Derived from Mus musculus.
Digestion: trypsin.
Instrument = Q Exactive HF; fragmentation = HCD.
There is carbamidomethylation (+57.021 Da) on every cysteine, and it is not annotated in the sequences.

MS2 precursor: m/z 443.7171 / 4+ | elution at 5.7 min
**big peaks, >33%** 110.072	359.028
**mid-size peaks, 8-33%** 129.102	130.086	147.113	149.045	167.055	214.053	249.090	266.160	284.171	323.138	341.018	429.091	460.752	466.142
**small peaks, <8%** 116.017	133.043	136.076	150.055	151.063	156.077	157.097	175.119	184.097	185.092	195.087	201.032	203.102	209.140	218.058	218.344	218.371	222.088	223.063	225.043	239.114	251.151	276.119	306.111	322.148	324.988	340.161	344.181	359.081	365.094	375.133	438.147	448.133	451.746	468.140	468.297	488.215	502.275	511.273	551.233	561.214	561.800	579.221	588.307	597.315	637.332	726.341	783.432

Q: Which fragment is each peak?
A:
110.072 imm H
466.142 b(4)
249.090 b(2)
284.171 y(2)
130.086 y(1)-NH3
147.113 y(1)
129.102 y(1)-H2O
460.752 y(7)++
266.160 y(2)-H2O
438.147 a(4)
783.432 y(6)
185.092 b(2)-CH4SO
306.111 b(3)
597.315 y(10)++
561.800 y(9)++
579.221 b(5)
451.746 y(7)-H2O++
588.307 y(10)-H2O++
551.233 a(5)
511.273 y(8)++
340.161 internal-TTH
502.275 y(8)-H2O++
561.214 b(5)-H2O
448.133 b(4)-H2O
133.043 imm C(cam)
322.148 internal-TTH-H2O
365.094 internal-M(ox)GC
468.297 y(4)

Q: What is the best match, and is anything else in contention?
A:
1. TM(ox)GCLATTHSK(succ)AIHK	99%